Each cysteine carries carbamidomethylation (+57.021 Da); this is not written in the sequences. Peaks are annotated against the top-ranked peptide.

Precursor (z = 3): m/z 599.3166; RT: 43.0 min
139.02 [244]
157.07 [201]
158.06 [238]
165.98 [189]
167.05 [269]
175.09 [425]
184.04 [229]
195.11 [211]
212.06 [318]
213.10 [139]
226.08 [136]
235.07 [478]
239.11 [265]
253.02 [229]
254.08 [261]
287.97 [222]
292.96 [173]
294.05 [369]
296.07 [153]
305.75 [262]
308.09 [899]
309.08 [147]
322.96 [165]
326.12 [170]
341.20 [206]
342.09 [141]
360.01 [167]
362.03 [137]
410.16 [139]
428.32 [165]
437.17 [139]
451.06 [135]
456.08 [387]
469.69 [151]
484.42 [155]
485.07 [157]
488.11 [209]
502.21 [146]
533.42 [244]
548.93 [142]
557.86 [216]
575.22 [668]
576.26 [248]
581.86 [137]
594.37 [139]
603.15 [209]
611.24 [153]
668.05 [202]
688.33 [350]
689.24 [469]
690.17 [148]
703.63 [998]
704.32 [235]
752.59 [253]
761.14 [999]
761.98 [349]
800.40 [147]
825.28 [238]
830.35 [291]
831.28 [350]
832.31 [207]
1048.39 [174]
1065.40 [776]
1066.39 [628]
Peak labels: 175.09: y1 +R, 360.01: y3 +GQ, 488.11: y4 +Q, 688.33: y6 +LS, 831.28: y7 +E[Methyl], 1065.40: y9 +PH, 533.42: y9++, 668.05: y11++ +LR, 703.63: y12++ +A, 761.14: y13++ +D, 157.07: y1-H2O, 158.06: y1-NH3, 575.22: y5 or b5, 611.24: y10++ or b10++, 832.31: y7 13C, 1066.39: y9 13C
Leading candidate: M[Oxidation]KDALRPHE[Methyl]LSQGQR (probable, 90%)
PTMs: oxidation on M1 and methylation on E9; Monoisotopic mass: 1794.9159 Da; Precursor mass error: +6.7 ppm; Backbone bonds with an ion: 9 of 14; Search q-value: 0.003

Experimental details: The study covers Vibrio cholerae O1 biovar El Tor str. N16961 and Vibrio phage ICP1_2006_E. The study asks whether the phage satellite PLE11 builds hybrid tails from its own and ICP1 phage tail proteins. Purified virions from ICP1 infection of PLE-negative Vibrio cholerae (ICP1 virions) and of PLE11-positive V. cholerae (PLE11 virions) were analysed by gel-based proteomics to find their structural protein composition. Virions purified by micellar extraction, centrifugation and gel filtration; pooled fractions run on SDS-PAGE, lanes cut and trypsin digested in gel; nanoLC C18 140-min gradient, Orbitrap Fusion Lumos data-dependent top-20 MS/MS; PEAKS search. The sample: strain: ICP1_2006_Dha_E deltaCRISPR deltacas2-3; material: purified ICP1 virions; genotype: PLE-negative host; treatment: infection with ICP1_2006_Dha_E deltaCRISPR deltacas2-3 at MOI 2.5. Digestion enzyme: trypsin. Instrument: Orbitrap Fusion Lumos, HCD. Low-resolution MS/MS; allow 0.5 m/z on fragment masses.